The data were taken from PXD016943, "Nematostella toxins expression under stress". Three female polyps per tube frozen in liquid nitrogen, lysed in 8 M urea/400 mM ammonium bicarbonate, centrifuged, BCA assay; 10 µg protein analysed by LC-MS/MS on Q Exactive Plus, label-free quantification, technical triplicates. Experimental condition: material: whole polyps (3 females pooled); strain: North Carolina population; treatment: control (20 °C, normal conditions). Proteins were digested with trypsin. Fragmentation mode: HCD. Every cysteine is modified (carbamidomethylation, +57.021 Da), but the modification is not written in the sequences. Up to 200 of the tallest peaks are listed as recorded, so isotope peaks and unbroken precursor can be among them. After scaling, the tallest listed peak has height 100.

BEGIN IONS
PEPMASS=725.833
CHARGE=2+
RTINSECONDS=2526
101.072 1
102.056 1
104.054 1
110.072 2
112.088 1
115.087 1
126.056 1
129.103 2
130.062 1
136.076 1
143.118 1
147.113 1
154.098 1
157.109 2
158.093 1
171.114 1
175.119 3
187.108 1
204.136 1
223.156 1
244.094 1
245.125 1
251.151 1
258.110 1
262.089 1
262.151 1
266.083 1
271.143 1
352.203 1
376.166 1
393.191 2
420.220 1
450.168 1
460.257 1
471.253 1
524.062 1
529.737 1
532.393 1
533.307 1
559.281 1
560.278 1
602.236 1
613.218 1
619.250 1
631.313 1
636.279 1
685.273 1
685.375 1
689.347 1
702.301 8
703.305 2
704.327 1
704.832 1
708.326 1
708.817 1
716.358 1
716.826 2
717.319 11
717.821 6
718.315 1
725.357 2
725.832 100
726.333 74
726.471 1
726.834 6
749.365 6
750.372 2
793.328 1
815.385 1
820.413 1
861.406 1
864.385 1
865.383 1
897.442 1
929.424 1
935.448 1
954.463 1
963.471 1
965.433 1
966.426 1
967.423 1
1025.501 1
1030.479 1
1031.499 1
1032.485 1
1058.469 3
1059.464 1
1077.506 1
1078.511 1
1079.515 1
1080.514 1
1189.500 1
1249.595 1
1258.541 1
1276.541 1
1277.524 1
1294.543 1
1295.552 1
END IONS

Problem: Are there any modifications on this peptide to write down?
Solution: Nope.

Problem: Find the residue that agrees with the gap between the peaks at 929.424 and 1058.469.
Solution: The spacing of 129.045 matches glutamate (E), whose residue mass is 129.043.

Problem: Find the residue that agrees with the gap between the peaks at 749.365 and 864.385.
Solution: For a gap of 115.020, the match is aspartate (D), with residue mass 115.027.

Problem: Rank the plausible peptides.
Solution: RGCNVDINEMSR
Estimated confidence: firm
Next best: none found

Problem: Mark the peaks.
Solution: [(725.83, "p++"), (726.33, "p++ M+1"), (717.32, "p-NH3++"), (702.30, "b6"), (726.83, "p++ M+2"), (749.37, "y6"), (717.82, "p-NH3++ M+1"), (175.12, "y1"), (1058.47, "b9"), (393.19, "y3"), (716.83, "p-H2O++"), (703.31, "b6 M+1"), (750.37, "y6 M+1"), (157.11, "y1-H2O"), (245.13, "y2-NH3"), (1294.54, "y11"), (1276.54, "b11"), (112.09, "immonium R-NH3"), (1295.55, "y11 M+1"), (158.09, "y1-NH3"), (685.27, "b6-NH3"), (104.05, "immonium M"), (1189.50, "b10"), (815.39, "b7"), (1059.46, "b9 M+1"), (529.74, "b9++"), (864.39, "y7"), (929.42, "b8"), (865.38, "y7 M+1"), (376.17, "y3-NH3"), (1277.52, "y11-NH3"), (262.15, "y2"), (1080.51, "y9 M+3"), (619.25, "y5-NH3"), (636.28, "y5"), (1077.51, "y9"), (1078.51, "y9 M+1"), (244.09, "NE internal"), (1079.52, "y9 M+2"), (1258.54, "b11-H2O"), (1030.48, "a9"), (963.47, "y8"), (102.06, "immonium E")]